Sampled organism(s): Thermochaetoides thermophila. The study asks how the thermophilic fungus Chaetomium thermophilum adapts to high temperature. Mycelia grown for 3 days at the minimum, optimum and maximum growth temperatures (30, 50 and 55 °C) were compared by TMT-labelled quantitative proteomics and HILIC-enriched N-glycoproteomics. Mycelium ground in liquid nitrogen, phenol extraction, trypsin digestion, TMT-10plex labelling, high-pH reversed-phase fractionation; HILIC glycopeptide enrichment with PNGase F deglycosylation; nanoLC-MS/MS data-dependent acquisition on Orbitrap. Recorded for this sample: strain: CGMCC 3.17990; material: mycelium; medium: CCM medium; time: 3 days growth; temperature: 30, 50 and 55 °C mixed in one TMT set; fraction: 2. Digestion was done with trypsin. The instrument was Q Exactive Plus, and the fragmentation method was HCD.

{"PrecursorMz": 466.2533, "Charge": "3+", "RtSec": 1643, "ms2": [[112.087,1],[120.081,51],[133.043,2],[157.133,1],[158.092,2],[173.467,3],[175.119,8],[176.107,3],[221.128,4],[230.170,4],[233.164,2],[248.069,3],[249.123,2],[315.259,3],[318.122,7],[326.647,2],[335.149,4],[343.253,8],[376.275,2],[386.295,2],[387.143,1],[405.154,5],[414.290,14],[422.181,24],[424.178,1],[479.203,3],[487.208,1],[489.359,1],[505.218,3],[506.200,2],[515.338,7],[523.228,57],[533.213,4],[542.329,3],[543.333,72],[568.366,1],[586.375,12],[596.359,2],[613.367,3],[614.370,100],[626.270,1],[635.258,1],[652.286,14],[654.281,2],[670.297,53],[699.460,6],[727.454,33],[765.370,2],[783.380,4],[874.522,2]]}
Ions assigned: 175.12 (y1) | 335.15 (y2) | 422.18 (y3) | 523.23 (y4) | 670.30 (y5) | 783.38 (y6) | 343.25 (b1) | 414.29 (b2) | 543.33 (b3) | 614.37 (b4) | 727.45 (b5) | 874.52 (b6) | 158.09 (y1-NH3) | 318.12 (y2-NH3) | 405.15 (y3-NH3) | 505.22 (y4-H2O) | 506.20 (y4-NH3) | 652.29 (y5-H2O) | 326.65 (y5-H2O(2+)) | 765.37 (y6-H2O) | 596.36 (b4-H2O) | 315.26 (a1) | 386.30 (a2) | 515.34 (a3) | 586.38 (a4) | 699.46 (a5) | 221.13 (int FT-CO) | 248.07 (int SC(cam)) | 249.12 (int FT) | 112.09 (R-NH3 immonium) | 120.08 (F immonium) | 133.04 (C(cam) immonium) | 230.17 (cleaved tag)
Call: (tmt)-LAEALFTSC(cam)R
Match confidence: confident
Mods: a TMT 6/10/11-plex tag on the N-terminus and carbamidomethylation on C9 | Theoretical neutral mass: 1395.7383 Da | Precursor mass error: -0.2 ppm | Backbone bonds with an ion: 9 of 9 | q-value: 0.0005 | Protein: Eukaryotic translation initiation factor 3 subunit A (TIF32, G0SHB1) | Protein positions: 559-568 | Protein's organism: Chaetomium thermophilum | Neutral mass: 1395.738 Da